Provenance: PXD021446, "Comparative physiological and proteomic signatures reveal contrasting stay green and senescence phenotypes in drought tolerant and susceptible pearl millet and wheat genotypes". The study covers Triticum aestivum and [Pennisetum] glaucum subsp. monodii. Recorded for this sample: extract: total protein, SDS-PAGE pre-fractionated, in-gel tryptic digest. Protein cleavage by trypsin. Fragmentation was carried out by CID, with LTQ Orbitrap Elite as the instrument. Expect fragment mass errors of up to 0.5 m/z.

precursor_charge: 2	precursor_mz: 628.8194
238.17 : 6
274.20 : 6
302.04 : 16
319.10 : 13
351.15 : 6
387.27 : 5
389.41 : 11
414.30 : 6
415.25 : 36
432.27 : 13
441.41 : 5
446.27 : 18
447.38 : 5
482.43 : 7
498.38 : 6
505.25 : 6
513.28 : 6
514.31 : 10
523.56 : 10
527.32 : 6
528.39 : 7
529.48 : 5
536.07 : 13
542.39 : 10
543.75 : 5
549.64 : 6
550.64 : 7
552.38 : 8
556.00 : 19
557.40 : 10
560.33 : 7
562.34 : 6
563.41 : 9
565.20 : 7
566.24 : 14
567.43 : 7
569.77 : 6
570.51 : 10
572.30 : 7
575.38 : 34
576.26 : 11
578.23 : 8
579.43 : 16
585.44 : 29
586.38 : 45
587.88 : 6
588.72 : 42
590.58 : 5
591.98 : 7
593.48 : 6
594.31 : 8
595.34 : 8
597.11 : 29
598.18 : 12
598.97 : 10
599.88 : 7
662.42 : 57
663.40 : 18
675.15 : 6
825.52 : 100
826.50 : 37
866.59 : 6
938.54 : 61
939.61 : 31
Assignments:
y4	446.27
y5 +E	575.38
y6 +S	662.42
y7 +Y	825.52
y8 +L	938.54
b2 +M(ox)K(carb)	319.10
b3 +L	432.27
b4 +Y	595.34
y5-H2O	557.40
b2-NH3	302.04
b3-H2O	414.30
b3-NH3	415.25
b4-NH3	578.23
y4+i	447.38
y5+i	576.26
y6+i	663.40
y7+i	826.50
y8+i	939.61
Top hit: M(ox)K(carb)LYSESLAR, fairly high, 85%
Elemental formula: C53H89N15O18S | Calculated mass: 1255.6231 Da | Matched intensity: 50% | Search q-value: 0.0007 | Neutral mass: 1255.624 Da